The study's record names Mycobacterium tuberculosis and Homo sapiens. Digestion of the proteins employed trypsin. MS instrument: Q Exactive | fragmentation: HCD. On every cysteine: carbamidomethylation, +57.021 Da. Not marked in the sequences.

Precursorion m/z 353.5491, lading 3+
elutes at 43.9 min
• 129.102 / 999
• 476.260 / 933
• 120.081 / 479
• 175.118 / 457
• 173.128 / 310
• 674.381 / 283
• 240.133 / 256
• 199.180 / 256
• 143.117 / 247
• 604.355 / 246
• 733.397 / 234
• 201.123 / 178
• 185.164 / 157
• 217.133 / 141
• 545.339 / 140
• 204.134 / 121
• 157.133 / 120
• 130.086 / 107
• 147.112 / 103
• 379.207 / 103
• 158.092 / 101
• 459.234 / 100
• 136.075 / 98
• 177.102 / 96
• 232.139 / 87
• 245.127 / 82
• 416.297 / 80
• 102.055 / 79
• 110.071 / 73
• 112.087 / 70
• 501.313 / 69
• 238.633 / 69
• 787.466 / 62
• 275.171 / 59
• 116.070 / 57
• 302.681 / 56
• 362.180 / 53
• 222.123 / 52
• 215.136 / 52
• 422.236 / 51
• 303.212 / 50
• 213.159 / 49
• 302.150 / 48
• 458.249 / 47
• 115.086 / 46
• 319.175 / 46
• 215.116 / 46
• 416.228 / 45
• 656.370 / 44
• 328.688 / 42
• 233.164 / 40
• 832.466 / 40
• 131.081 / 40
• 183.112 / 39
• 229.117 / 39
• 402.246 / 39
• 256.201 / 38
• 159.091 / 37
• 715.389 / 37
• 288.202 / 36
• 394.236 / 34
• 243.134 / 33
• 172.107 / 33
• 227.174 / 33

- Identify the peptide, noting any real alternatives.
  IIVEKPFGR
Match probability: 99%
Runners-up: none

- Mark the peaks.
  102.055 is Imm-E, 112.087 is Imm-R-NH3, 120.081 is Imm-F, 158.092 is y1-NH3, 175.118 is y1, 185.164 is int(IV-CO), 199.180 is a2, 201.123 is int(VE-CO), 213.159 is int(IV), 217.133 is int(PF-CO), 227.174 is b2, 229.117 is int(VE), 232.139 is y2, 238.633 is y4 2+, 245.127 is int(PF), 302.150 is int(PFG), 302.681 is y5 2+, 362.180 is y3-NH3, 379.207 is y3, 458.249 is y4-H2O, 459.234 is y4-NH3, 476.260 is y4, 604.355 is y5, 715.389 is y6-H2O, 733.397 is y6, 832.466 is y7
Looks chimeric with: LASLEELKR (3+), giving 303.212 is y2, 416.297 is y3, 545.339 is y4, 674.381 is y5, 787.466 is y6